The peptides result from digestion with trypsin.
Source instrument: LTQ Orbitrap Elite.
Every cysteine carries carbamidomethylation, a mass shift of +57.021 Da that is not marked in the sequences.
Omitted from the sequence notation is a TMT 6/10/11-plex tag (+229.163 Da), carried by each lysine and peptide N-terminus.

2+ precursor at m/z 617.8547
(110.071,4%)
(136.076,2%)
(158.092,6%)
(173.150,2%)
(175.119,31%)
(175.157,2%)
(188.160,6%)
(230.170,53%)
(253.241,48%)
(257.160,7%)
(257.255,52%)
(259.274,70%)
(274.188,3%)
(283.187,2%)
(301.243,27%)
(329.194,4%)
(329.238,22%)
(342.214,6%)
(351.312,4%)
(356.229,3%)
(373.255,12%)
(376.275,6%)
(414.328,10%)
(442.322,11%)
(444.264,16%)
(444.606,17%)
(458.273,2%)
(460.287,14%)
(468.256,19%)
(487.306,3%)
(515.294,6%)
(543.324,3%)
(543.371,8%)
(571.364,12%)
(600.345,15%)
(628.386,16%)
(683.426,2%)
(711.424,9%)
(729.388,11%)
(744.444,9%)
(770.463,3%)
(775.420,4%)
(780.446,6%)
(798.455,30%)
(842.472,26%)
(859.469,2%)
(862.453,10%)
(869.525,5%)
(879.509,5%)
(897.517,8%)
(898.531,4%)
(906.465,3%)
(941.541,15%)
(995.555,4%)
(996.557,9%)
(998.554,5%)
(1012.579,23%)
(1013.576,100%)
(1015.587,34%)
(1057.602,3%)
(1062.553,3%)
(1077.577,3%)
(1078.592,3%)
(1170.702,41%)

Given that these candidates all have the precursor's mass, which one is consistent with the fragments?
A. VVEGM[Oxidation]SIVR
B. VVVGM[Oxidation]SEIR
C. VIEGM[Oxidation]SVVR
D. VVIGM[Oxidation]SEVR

VIEGM[Oxidation]SVVR, listed as C.

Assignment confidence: high
Fragment ions:
* 158.092 = y1-NH3
* 175.119 = y1
* 230.170 = intact tag
* 257.160 = y2-NH3
* 274.188 = y2
* 301.243 = a1
* 329.238 = b1
* 356.229 = y3-NH3
* 373.255 = y3
* 414.328 = a2
* 442.322 = b2
* 460.287 = y4
* 543.324 = y5-CH4SO
* 543.371 = a3
* 571.364 = b3
* 600.345 = y6-CH4SO
* 628.386 = b4
* 711.424 = b5-CH4SO
* 729.388 = y7-CH4SO
* 775.420 = b5
* 798.455 = b6-CH4SO
* 842.472 = y8-CH4SO
* 862.453 = b6
* 897.517 = b7-CH4SO
* 906.465 = y8